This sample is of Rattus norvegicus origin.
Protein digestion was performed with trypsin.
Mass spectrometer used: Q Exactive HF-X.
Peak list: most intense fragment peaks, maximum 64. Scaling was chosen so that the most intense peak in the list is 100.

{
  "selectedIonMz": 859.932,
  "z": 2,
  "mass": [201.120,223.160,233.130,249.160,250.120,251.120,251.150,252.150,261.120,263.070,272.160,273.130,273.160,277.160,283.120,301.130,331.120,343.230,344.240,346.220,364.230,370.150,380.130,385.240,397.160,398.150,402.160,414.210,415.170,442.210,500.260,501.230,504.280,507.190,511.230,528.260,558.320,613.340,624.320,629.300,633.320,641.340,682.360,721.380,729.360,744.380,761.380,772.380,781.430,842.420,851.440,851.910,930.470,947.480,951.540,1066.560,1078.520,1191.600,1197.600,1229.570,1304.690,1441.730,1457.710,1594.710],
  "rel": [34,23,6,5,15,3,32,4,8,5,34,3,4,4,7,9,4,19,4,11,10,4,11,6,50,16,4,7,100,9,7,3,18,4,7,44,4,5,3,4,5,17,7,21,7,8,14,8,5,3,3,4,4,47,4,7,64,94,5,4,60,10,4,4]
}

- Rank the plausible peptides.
  NYHLLMSVQESLER (confidence 0.99)

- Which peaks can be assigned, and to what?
  b3 at 415.170, y10 at 1191.600, y9 at 1078.520, y11 at 1304.690, b3-H2O at 397.160, y8 at 947.480, b4 at 528.260, internal HL at 251.150, y12++ at 721.380, y4 at 504.280, b5 at 641.340, b3-NH3 at 398.150, a2 at 250.120, y6 at 761.380, internal YH at 301.130, b6 at 772.380, b4-NH3 at 511.230, a4 at 500.260, y5 at 633.320, b5-NH3 at 624.320

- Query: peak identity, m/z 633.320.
  What appears at m/z 633.320 is y5, namely the last 5 residues (ESLER), charge 1+.

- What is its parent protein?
  Glutamate dehydrogenase 1, mitochondrial (Glud1, P10860), residues 463 to 476.

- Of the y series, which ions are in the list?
  y4, y5, y6, y8, y9, y10, y11 and y12.

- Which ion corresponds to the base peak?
  Identity of m/z 415.170: b3 - the first 3 residues (NYH), charge 1+.